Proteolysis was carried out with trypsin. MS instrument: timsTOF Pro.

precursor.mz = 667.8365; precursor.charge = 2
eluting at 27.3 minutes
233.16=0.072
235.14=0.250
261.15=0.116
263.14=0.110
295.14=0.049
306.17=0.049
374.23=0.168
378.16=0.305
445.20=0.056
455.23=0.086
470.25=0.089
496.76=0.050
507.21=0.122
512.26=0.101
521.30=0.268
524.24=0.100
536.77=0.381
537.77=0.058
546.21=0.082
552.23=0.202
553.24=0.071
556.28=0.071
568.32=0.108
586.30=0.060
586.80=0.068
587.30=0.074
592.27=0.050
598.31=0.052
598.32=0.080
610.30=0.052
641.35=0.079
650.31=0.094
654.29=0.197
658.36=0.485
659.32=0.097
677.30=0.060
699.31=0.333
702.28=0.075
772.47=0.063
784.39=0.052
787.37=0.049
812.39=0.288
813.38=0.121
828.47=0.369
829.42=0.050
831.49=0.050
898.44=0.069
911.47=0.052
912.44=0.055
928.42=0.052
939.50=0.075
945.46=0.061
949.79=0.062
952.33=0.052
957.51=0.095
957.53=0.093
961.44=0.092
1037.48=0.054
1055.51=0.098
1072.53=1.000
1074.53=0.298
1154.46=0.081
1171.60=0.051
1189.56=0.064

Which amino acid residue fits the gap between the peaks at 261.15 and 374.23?
A difference of 113.08 is observed; it matches leucine or isoleucine (L/I), residue mass 113.08.

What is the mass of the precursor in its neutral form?
M = (m/z − 1.00728) × 2 = 1333.658 Da.

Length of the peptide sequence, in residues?
It has 11 residues.

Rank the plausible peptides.
YVDEGLHFINK
Conf.: very high
Other candidates: n/a

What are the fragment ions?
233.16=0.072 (none)
235.14=0.250 (a2)
261.15=0.116 (y2)
263.14=0.110 (b2)
295.14=0.049 (none)
306.17=0.049 (none)
374.23=0.168 (y3)
378.16=0.305 (b3)
445.20=0.056 (none)
455.23=0.086 (none)
470.25=0.089 (y8-H2O(2+))
496.76=0.050 (none)
507.21=0.122 (b4)
512.26=0.101 (HFIN internal)
521.30=0.268 (y4)
524.24=0.100 (none)
536.77=0.381 (y9(2+))
537.77=0.058 (b9(2+))
546.21=0.082 (b5-H2O)
552.23=0.202 (none)
553.24=0.071 (none)
556.28=0.071 (none)
568.32=0.108 (none)
586.30=0.060 (y10(2+))
586.80=0.068 (y10(2+) isotope)
587.30=0.074 (y10(2+) 2nd isotope)
592.27=0.050 (none)
598.31=0.052 (none)
598.32=0.080 (none)
610.30=0.052 (none)
641.35=0.079 (y5-NH3)
650.31=0.094 (none)
654.29=0.197 (none)
658.36=0.485 (y5)
659.32=0.097 (parent-NH3(2+))
677.30=0.060 (b6)
699.31=0.333 (none)
702.28=0.075 (none)
772.47=0.063 (none)
784.39=0.052 (none)
787.37=0.049 (none)
812.39=0.288 (none)
813.38=0.121 (none)
828.47=0.369 (y7)
829.42=0.050 (none)
831.49=0.050 (none)
898.44=0.069 (none)
911.47=0.052 (none)
912.44=0.055 (none)
928.42=0.052 (none)
939.50=0.075 (y8-H2O)
945.46=0.061 (none)
949.79=0.062 (none)
952.33=0.052 (none)
957.51=0.095 (y8)
957.53=0.093 (none)
961.44=0.092 (b8)
1037.48=0.054 (none)
1055.51=0.098 (y9-NH3)
1072.53=1.000 (y9)
1074.53=0.298 (b9)
1154.46=0.081 (none)
1171.60=0.051 (y10)
1189.56=0.064 (none)